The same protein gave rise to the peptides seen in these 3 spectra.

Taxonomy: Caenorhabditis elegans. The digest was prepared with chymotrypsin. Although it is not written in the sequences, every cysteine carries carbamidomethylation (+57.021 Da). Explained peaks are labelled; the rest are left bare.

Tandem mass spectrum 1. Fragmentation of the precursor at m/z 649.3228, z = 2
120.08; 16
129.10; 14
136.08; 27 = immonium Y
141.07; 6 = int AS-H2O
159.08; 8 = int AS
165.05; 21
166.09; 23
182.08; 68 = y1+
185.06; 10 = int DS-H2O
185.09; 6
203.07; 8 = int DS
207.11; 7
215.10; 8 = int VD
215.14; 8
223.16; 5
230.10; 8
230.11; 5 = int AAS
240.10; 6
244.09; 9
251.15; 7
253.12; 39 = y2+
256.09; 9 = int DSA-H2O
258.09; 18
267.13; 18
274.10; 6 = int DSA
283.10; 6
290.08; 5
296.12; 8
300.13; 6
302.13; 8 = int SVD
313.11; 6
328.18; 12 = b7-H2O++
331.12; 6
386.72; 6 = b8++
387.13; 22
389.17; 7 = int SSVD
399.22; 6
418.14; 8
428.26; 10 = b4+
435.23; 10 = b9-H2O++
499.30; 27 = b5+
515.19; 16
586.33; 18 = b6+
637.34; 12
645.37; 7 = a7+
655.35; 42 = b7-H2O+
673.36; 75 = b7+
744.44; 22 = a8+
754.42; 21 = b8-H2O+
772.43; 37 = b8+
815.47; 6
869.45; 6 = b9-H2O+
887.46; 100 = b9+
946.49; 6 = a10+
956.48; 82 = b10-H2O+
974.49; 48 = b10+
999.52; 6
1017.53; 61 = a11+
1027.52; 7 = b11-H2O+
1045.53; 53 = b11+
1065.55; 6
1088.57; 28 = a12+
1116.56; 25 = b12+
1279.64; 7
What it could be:
  SRIAASSVDSAAY: almost certain, 99%

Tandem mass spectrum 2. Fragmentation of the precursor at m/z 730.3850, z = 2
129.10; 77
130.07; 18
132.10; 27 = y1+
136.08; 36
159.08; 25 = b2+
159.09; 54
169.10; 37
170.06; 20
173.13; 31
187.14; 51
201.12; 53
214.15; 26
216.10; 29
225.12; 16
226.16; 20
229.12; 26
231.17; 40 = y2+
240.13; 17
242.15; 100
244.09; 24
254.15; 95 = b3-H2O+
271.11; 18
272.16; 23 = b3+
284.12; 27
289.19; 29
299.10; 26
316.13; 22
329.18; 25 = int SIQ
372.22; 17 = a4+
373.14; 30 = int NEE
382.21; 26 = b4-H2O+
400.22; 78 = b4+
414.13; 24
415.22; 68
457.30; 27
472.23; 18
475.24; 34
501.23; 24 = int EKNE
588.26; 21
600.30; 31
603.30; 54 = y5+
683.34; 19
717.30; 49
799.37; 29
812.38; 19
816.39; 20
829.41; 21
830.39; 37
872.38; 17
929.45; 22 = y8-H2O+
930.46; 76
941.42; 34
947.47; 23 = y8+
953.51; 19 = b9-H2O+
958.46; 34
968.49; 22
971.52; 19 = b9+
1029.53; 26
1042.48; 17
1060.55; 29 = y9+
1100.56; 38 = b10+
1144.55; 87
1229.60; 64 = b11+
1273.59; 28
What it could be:
  ASIQISEKNEEVL: almost certain, 99%

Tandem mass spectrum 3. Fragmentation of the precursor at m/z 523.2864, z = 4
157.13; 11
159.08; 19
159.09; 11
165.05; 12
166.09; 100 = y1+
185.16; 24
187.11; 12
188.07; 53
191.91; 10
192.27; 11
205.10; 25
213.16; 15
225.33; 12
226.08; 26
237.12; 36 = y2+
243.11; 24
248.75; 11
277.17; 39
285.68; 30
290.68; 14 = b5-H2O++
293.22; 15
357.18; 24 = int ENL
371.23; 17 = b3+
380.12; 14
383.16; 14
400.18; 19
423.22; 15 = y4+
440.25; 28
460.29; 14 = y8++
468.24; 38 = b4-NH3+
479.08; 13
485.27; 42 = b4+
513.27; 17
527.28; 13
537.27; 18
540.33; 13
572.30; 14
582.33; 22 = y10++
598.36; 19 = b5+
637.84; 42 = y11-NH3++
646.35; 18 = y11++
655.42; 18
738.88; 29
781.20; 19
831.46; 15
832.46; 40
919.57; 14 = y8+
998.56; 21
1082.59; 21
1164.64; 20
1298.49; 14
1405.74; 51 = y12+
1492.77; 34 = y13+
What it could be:
  IKENLSNQDEVRKIVSAF: almost certain, 99%

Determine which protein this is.
DNA polymerase V (CELE_K04C2.2, Q21210).

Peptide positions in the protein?
IKENLSNQDEVRKIVSAF (380-397), ASIQISEKNEEVL (443-455), SRIAASSVDSAAY (496-508).

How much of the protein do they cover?
Coverage = 44/990 residues = 4%.